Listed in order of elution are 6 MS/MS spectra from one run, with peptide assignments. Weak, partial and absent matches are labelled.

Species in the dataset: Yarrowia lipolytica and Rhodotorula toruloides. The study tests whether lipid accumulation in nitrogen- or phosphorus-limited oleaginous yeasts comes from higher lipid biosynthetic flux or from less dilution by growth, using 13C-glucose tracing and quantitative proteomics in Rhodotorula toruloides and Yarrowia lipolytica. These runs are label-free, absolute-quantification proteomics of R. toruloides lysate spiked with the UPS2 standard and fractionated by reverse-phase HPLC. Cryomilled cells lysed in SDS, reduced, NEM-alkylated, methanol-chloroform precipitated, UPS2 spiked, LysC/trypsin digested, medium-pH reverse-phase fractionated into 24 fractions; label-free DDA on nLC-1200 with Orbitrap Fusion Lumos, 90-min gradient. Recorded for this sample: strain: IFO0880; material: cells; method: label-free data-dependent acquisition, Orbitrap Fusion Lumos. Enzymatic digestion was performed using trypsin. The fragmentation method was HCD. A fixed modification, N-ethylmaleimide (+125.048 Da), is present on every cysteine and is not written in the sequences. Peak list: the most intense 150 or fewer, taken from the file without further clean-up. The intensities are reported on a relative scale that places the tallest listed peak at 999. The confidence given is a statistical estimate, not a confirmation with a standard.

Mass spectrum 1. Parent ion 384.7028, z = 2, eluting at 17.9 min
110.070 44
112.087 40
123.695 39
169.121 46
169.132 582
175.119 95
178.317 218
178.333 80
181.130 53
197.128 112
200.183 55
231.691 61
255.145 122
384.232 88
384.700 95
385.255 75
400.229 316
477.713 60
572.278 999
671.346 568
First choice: no reliable match

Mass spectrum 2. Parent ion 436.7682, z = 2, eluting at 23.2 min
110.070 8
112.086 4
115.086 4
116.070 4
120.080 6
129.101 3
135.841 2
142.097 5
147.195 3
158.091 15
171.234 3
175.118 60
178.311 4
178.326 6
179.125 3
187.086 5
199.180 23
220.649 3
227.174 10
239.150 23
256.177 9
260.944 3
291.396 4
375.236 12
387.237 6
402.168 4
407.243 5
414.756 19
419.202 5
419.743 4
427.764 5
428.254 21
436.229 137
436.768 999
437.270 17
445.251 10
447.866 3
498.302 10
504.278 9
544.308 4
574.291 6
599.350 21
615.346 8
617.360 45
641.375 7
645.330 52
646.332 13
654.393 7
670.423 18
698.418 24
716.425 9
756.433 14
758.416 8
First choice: VRLETVR 95%
Precursor mass error: -2.4 ppm
What each peak is:
112.086	imm. R-NH3
158.091	y(1)-NH3
175.118	y(1)
239.150	b(2)-NH3
256.177	b(2)
375.236	y(3)
387.237	y(6)++
427.764	p-H2O++
428.254	p-NH3++
436.768	p++
437.270	p++ isotope
498.302	b(4)
504.278	y(4)
599.350	b(5)
617.360	y(5)
670.423	a(6)
698.418	b(6)
756.433	y(6)-NH3

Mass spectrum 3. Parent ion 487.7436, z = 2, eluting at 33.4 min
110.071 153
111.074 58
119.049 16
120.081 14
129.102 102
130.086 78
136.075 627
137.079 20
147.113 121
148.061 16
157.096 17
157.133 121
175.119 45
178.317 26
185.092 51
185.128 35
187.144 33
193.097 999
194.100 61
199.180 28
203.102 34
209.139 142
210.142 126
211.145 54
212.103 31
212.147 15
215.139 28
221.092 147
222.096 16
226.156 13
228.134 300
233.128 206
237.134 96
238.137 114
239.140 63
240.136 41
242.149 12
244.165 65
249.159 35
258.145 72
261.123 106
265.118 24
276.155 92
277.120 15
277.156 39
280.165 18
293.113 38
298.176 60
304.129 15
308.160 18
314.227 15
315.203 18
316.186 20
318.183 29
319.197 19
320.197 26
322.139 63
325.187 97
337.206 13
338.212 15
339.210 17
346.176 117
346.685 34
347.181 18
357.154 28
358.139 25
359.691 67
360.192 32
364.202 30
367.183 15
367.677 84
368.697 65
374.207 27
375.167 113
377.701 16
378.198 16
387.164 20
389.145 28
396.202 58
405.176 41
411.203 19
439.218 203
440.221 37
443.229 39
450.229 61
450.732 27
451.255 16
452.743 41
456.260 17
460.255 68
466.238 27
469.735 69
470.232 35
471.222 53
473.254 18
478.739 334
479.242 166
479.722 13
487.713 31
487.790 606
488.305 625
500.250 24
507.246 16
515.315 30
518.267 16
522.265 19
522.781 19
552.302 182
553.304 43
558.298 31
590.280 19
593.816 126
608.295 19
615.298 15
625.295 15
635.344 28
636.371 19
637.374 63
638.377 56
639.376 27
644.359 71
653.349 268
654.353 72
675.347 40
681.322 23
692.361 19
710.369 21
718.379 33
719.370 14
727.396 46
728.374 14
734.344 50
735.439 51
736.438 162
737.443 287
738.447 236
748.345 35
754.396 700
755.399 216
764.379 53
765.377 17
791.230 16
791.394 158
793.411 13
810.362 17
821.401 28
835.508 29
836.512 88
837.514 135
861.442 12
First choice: GYTTLYEK 95%
Precursor mass error: -3.1 ppm
What each peak is:
129.102	y(1)-H2O
130.086	y(1)-NH3
136.075	imm. Y
137.079	imm. Y isotope
147.113	y(1)
185.092	int. TT-H2O
187.144	int. TL-CO
193.097	a(2)
194.100	a(2) isotope
203.102	int. TT
215.139	int. TL
221.092	b(2)
222.096	b(2) isotope
249.159	int. LY-CO
258.145	y(2)-H2O
265.118	int. YT
276.155	y(2)
277.156	int. LY
293.113	int. YE
298.176	int. TTL-H2O
304.129	b(3)-H2O
316.186	int. TTL
322.139	b(3)
368.697	y(6)-H2O++
377.701	y(6)++
405.176	b(4)-H2O
439.218	y(3)
440.221	y(3) isotope
450.229	y(7)-H2O++
450.732	y(7)-H2O++ isotope
478.739	p-H2O++
479.242	p-H2O++ isotope
507.246	int. TLYE
552.302	y(4)
553.304	y(4) isotope
635.344	y(5)-H2O
653.349	y(5)
654.353	y(5) isotope
681.322	b(6)-H2O
754.396	y(6)
755.399	y(6) isotope
810.362	b(7)-H2O
Further peaks fit a co-eluting peptide: ALM[+15.9949]ESLAPK, charge 2, m/z 488.26; its peaks: b(2) 185.128, y(2) 244.165, y(3) 315.203, y(5) 515.315, y(6) 644.359, y(7) 791.394

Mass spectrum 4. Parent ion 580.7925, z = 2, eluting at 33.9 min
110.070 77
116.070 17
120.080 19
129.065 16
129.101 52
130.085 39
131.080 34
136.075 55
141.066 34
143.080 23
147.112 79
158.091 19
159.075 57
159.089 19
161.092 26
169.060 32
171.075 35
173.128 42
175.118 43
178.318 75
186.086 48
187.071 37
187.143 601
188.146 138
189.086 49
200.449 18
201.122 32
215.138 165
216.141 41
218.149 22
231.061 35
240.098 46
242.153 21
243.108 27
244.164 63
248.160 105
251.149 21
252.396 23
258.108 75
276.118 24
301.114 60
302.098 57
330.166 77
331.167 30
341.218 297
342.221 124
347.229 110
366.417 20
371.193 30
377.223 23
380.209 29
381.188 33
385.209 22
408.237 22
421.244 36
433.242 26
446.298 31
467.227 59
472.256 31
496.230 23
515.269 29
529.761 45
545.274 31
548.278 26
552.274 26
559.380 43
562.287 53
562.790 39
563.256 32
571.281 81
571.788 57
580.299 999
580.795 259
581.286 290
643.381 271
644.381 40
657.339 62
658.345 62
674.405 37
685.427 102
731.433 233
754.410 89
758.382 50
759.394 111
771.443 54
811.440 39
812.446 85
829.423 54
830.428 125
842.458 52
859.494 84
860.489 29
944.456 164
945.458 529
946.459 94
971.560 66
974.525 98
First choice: unknown
Several fragments fit a peptide of similar m/z: TLDATGQMPPK, charge 2, m/z 579.79; its peaks: y(1) 147.112, b(2) 215.138, y(2) 244.164, b(3) 330.166, y(3) 341.218, y(4) 472.256, y(6) 657.339, y(7) 758.382, y(8) 829.423, y(9) 944.456

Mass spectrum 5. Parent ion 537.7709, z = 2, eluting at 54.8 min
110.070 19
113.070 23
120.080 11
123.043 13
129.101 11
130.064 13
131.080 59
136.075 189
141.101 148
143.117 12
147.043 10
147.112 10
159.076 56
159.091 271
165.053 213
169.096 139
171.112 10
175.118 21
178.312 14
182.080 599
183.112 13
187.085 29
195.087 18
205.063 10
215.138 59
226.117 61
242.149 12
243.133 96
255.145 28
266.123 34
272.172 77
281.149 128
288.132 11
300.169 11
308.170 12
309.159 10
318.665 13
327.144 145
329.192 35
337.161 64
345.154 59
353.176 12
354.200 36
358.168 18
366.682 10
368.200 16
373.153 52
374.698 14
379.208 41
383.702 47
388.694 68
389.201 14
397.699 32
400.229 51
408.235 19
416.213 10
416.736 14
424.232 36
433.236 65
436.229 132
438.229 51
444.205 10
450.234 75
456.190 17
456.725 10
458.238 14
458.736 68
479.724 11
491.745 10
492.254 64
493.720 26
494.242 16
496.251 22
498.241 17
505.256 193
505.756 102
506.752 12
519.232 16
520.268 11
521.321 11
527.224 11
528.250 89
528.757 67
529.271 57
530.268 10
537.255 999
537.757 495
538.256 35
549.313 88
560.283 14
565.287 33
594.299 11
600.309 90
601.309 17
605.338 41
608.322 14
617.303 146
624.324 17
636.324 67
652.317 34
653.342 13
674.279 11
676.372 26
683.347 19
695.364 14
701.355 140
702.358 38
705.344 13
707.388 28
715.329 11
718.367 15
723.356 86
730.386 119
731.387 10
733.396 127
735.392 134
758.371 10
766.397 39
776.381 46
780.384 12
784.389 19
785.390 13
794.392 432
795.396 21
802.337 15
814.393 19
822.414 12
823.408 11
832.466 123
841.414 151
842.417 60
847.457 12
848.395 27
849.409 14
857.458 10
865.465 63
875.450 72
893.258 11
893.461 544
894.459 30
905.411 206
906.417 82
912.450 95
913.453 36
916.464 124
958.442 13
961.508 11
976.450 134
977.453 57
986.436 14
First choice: no confident match

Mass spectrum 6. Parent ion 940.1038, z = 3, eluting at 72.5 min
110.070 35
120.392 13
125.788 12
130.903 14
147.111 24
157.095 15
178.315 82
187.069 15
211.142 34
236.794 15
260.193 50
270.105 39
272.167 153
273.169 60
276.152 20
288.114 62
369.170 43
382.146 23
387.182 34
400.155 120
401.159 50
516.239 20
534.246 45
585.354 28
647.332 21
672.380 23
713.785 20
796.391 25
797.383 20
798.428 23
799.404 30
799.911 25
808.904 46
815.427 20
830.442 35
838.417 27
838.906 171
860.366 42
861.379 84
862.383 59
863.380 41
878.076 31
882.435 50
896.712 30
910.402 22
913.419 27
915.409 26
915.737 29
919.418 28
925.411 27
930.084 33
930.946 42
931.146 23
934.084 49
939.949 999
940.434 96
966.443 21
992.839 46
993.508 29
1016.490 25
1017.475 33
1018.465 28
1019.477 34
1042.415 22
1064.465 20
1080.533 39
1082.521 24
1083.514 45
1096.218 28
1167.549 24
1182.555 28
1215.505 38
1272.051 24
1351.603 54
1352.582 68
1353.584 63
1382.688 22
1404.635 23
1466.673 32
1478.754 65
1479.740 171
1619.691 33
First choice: unassigned